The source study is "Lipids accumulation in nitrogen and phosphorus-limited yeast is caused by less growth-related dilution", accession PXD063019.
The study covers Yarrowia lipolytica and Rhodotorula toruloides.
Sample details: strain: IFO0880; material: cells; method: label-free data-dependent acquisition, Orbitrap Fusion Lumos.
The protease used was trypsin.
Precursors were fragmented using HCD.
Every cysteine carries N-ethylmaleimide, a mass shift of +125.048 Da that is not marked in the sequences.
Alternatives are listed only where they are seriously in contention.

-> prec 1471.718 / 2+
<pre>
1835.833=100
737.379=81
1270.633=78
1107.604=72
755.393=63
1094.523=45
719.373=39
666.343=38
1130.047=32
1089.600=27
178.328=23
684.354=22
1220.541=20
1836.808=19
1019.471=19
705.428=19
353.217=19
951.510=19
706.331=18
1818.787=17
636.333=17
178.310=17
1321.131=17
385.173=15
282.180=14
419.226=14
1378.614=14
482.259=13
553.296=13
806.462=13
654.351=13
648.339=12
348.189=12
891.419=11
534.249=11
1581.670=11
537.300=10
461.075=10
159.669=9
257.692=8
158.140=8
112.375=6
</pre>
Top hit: EATTPLAAPVGVPASTTSASNGANAATDANSK - 90%
Formula: C121H200N36O49; Calculated monoisotopic mass: 2941.4265 Da; Matched intensity: 75%; Bond coverage: 14 of 31; Source protein: Putative phospholipid binding protein (FGENESH: predicted gene_8.412, A0A0K3CNE2); Neutral mass: 2941.421 Da; Residues whose order the peaks leave open: E1-T3, P5-A7, P9-V10, G11-V12, P13-T17, S18-A19, S20-N21, G22-A23, N24-A25, A26-T27, N30-K32
Marked peaks:
m/z 1835.833: y20
m/z 737.379: b8-H2O
m/z 1270.633: y28++
m/z 1107.604: b12
m/z 755.393: b8
m/z 1094.523: y24++
m/z 666.343: b7-H2O
m/z 1130.047: y25++
m/z 1089.600: b12-H2O
m/z 684.354: b7
m/z 1220.541: y13
m/z 1019.471: y11
m/z 353.217: int. PLAA
m/z 951.510: b10
m/z 706.331: y7
m/z 1818.787: y20-NH3
m/z 1321.131: y29++
m/z 385.173: b4-H2O
m/z 282.180: int. PLA
m/z 419.226: y4
m/z 1378.614: y15
m/z 348.189: y3
m/z 891.419: y9
m/z 534.249: y5